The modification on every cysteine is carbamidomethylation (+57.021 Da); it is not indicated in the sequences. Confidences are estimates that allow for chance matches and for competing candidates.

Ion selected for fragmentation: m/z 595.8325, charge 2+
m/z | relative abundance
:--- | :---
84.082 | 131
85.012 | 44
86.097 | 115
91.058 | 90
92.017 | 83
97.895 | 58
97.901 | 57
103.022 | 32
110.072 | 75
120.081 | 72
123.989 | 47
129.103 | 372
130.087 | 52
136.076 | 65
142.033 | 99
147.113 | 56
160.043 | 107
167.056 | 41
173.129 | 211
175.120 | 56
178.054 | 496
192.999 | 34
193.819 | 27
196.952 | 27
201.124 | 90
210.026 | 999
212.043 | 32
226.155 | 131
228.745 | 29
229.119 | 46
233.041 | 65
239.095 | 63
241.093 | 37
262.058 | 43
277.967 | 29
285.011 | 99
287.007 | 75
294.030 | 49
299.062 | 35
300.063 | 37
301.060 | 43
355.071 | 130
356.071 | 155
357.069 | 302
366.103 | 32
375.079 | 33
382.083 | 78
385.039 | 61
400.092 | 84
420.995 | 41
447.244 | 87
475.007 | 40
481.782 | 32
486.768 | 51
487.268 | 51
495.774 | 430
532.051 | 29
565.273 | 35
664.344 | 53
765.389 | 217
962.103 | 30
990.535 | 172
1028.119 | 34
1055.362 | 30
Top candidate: TVPKTVENFR
How sure: 99%
Modified residues: none
Elemental formula: C53H87N15O16
Precursor mass error: +4.1 ppm
Bond coverage: 6 of 9
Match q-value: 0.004
Taxon: Arabidopsis thaliana
Residues the ladder does not order: T1-V2, E7-F9
Annotation: 495.774 = y8(2+), 765.389 = y6, 173.129 = a2, 990.535 = y8, 84.082 = imm K-NH3, 201.124 = b2, 447.244 = y7(2+), 120.081 = imm F, 175.120 = y1, 664.344 = y5, 487.268 = y8-NH3(2+), 486.768 = y8-H2O(2+), 565.273 = y4

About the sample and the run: The sample was prepared from Arabidopsis thaliana. Flowers ground in liquid nitrogen, lysed, anti-GFP or anti-FLAG magnetic microbead IP (μMACS), elution, trypsin digestion; nanoLC-MS/MS on EASY-nanoLC-1000 with Q Exactive Plus; Mascot/Proline, spectral counting. The peptides result from digestion with trypsin.